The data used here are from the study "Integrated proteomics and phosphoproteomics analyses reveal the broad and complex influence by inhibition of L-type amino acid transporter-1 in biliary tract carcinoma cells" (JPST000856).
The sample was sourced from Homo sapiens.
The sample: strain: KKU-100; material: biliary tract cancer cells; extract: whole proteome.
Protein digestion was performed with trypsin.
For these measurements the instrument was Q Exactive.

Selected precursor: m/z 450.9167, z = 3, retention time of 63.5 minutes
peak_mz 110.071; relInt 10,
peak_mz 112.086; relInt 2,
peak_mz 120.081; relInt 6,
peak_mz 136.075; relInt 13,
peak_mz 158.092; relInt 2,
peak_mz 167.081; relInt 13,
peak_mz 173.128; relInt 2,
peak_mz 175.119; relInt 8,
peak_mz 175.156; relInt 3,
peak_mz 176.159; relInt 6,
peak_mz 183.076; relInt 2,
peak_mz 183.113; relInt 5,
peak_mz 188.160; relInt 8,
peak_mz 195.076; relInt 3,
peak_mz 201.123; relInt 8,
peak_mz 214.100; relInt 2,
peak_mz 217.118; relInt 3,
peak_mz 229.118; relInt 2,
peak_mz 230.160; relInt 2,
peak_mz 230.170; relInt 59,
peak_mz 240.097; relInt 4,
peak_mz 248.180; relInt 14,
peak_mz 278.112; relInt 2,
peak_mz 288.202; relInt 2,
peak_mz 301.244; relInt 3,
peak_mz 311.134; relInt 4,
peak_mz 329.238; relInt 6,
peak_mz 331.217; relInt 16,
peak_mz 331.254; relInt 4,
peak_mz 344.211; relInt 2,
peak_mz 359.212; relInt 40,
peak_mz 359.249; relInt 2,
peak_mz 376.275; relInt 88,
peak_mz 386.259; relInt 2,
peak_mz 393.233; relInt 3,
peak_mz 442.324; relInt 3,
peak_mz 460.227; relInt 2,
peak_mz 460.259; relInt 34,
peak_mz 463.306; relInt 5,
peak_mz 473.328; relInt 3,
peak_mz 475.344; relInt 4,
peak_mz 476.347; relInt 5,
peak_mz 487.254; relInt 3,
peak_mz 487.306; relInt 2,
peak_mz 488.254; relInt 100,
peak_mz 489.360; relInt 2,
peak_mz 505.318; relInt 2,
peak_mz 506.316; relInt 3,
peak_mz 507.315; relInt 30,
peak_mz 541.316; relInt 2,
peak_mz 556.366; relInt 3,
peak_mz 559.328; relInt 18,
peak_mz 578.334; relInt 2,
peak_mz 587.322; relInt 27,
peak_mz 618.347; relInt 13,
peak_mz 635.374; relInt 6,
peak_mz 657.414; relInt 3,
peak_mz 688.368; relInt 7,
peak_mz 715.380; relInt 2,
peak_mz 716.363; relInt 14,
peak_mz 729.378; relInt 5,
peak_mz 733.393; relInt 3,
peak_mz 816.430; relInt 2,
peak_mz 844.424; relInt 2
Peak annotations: y_1 +K(tmt) 376.275; y_2 +M 507.315; y_3 +Q 635.374; b_1 +(tmt)-E 359.212; b_2 +E 488.254; b_3 +V 587.322; b_4 +E 716.363; b_5 +Q 844.424; y_1-NH3 359.249; y_3-NH3 618.347; a_1 331.217; a_2 460.259; a_3 559.328; a_4 688.368; a_5 816.430; int. EV-CO 201.123; int. EV 229.118; whole tag 230.170
Best candidate: (tmt)-EEVEQMK(tmt), firm
PTMs: a TMT 6/10/11-plex tag on the N-terminus and a TMT 6/10/11-plex tag on K7
Elemental formula: C52[13C]8H101N11[15N]2O19S
Monoisotopic mass: 1349.7266 Da
Precursor mass error: +1.2 ppm
Share of listed intensity explained: 71%
Cleavages seen: 6 of 6
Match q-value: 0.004
Organism: Homo sapiens
Order not shown by the fragments: none